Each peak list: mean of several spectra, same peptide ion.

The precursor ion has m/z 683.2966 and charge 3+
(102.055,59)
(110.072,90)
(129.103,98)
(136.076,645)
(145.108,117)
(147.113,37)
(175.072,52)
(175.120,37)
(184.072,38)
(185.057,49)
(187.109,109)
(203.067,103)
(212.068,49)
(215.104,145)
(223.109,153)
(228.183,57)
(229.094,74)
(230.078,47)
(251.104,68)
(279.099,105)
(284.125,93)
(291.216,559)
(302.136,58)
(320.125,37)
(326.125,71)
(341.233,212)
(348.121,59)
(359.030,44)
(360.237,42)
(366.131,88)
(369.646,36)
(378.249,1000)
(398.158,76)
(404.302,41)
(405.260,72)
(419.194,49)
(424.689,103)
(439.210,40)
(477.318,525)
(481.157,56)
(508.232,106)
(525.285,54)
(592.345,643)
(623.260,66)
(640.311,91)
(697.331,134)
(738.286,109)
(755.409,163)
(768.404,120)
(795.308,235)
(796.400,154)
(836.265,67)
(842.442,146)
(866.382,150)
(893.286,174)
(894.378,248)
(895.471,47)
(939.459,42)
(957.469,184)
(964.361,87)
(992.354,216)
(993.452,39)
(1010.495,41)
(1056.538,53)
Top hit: (itraq4)-T(ph)IS(ph)DDGVVDSYDVSK(itraq4)
Certainty: 0.99
Molecular formula: C75[13C]6H132N18[15N]2O37P2
Order not fixed by the main ion series: S3-D5
Peak labels:
136.076: immonium Y
145.108: whole tag
175.072: int DS-CO
185.057: int DS-H2O
187.109: int VS
203.067: int DS
215.104: int VD
223.109: int SY-CO
251.104: int SY
279.099: int YD
284.125: int VDS-H2O
291.216: y1
302.136: int VDS
326.125: b1
341.233: b2-H3PO4
348.121: int DSY-H2O
360.237: y2-H2O
366.131: int DSY
378.249: y2
439.210: b2
477.318: y3
481.157: int DSYD
508.232: b3-H3PO4
592.345: y4
623.260: b4-H3PO4
738.286: b5-H3PO4
755.409: y5
795.308: b6-H3PO4
836.265: b5
842.442: y6
893.286: b6
894.378: b7-H3PO4
939.459: y7-H2O
957.469: y7
964.361: a7
992.354: b7
993.452: b8-H3PO4
1056.538: y8

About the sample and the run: The sample was prepared from Plasmodium falciparum. Fragmentation technique: HCD.